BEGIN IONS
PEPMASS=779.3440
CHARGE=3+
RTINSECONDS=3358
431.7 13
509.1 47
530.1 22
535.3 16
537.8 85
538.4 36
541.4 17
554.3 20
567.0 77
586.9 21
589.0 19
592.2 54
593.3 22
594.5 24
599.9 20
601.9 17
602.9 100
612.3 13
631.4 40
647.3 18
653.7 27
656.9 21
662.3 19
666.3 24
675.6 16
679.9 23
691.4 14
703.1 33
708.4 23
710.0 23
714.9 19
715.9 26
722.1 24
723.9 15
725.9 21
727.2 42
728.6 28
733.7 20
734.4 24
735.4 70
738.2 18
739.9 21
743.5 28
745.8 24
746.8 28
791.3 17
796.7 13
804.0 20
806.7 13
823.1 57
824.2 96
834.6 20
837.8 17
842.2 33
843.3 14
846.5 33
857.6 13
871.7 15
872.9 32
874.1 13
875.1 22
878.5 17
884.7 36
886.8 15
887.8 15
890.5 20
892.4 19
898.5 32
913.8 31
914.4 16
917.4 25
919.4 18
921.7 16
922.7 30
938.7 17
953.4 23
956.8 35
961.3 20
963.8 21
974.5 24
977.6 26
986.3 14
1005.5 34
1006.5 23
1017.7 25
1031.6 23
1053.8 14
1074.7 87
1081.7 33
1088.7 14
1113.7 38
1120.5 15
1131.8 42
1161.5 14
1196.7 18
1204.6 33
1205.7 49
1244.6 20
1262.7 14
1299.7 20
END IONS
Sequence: EM(+15.99)HHEEVPEAGPGDNVGFNVR
Posterior probability: 0.80
Measured neutral mass: 2335.010 Da
Fragment assignments: 535.3 = y4, 537.8 = y10++, 592.2 = y5, 593.3 = y5 isotope, 601.9 = y12++, 662.3 = b5-H2O, 691.4 = y6, 872.9 = b16++, 977.6 = y9, 1005.5 = b8, 1006.5 = b8 isotope, 1074.7 = y10, 1081.7 = b20++, 1131.8 = y11, 1205.7 = b10, 1262.7 = b11

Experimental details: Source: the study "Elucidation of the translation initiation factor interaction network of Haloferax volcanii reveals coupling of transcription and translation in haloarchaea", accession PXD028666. Species of origin: Haloferax volcanii. The sample: material: cytoplasmic extract, nickel affinity eluate; extract: His6-tag co-affinity isolation, tryptic digest. Digest: trypsin. Acquisition details: instrument LTQ Orbitrap Velos, fragmentation CID. Low-resolution MS/MS; allow 0.5 m/z on fragment masses.